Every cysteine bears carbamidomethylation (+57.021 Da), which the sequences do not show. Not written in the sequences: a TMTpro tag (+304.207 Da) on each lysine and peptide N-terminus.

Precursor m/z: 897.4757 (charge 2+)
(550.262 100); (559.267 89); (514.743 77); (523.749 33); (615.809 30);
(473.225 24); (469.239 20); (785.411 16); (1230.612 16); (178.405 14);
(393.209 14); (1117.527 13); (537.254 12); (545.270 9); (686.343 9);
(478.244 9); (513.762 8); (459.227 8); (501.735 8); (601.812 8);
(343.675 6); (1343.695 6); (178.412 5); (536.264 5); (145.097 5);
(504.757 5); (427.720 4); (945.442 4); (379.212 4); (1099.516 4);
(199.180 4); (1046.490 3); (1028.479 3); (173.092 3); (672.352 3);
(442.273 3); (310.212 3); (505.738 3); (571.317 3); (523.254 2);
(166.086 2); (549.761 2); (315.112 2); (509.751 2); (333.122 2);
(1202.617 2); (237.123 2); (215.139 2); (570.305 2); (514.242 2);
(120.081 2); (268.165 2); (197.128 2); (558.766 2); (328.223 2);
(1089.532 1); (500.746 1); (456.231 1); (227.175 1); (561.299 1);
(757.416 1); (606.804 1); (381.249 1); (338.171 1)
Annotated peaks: imm F = 120.081, internal TA-CO = 145.097, y1 = 166.086, internal TA = 173.092, internal IT-H2O = 197.128, internal LL-CO = 199.180, internal IT = 215.139, internal LL = 227.175, y2 = 237.123, internal LIT-H2O = 310.212, internal CTA-H2O = 315.112, internal LIT = 328.223, internal CTA = 333.122, y3 = 338.171, b1 = 442.273, b6-H2O++ = 514.743, b6++ = 523.749, b7-H2O++ = 550.262, b7++ = 559.267, b2 = 571.317, b8-H2O++ = 606.804, b8++ = 615.809, b9++ = 672.352, b3 = 686.343, a4 = 757.416, b4 = 785.411, b5 = 945.442, b6-H2O = 1028.479, b6 = 1046.490, a7 = 1089.532, b7-H2O = 1099.516, b7 = 1117.527, a8 = 1202.617, b8 = 1230.612, b9 = 1343.695
What it could be:
1. HEDVCTALLITAF, 0.99
Modifications: only the fixed ones
Calculated monoisotopic mass: 1792.9354 Da
Matched intensity: 71%
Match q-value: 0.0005
Source protein: Exportin-5 (XPO5, Q9HAV4)
Measured neutral mass: 1792.937 Da
Order not fixed by the main ion series: none

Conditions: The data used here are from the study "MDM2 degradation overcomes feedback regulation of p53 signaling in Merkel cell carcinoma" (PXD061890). The sample analysed here came from Homo sapiens. Digest: trypsin. Mass spectrometer Orbitrap Fusion Lumos, fragmentation HCD.